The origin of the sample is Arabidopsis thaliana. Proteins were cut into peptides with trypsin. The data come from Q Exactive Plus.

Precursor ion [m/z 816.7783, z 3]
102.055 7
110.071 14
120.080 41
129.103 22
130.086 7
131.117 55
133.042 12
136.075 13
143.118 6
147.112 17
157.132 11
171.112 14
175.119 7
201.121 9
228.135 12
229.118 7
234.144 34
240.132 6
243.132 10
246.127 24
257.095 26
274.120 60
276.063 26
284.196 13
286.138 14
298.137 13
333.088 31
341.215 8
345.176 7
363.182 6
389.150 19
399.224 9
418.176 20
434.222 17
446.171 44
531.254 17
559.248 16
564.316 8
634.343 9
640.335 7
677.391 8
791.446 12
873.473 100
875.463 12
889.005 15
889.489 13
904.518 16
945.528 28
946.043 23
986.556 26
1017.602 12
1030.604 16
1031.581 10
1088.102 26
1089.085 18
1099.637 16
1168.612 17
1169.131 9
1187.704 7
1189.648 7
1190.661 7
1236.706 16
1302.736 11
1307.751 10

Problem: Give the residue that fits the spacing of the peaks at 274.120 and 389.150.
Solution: Subtraction gives 115.030, which matches the residue mass of aspartate (D) (115.027).

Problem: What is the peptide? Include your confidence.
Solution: IC(cam)DGILNLLEAHLIPAASLAESK
Reliability: secure, 99%

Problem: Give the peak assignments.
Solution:
imm. E 102.055
imm. H 110.071
y1-H2O 129.103
y1-NH3 130.086
imm. C(cam) 133.042
internal GI-CO 143.118
y1 147.112
internal GI 171.112
internal SL 201.121
internal LN 228.135
y2 234.144
internal PAA 240.132
internal LE 243.132
a2 246.127
b2 274.120
internal C(cam)D 276.063
internal GIL 284.196
internal DGI 286.138
internal C(cam)DG 333.088
y3-H2O 345.176
y3 363.182
b3 389.150
internal DGIL 399.224
a4 418.176
y4 434.222
b4 446.171
b5 559.248
y6 634.343
y9 873.473
y17++ 889.005
y18++ 945.528
y10 986.556
y20++ 1030.604
y21++ 1088.102
y11 1099.637
y12 1236.706
y13 1307.751

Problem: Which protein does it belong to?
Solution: 14-3-3-like protein GF14 upsilon (GRF5, P42645), residues 101 to 123; it is shared, with other genes numbering 2.

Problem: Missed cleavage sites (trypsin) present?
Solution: The peptide contains none.

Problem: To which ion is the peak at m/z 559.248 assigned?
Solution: The ion b5 gives the peak at m/z 559.248; it corresponds to the first 5 residues (ICDGI), charge 1+.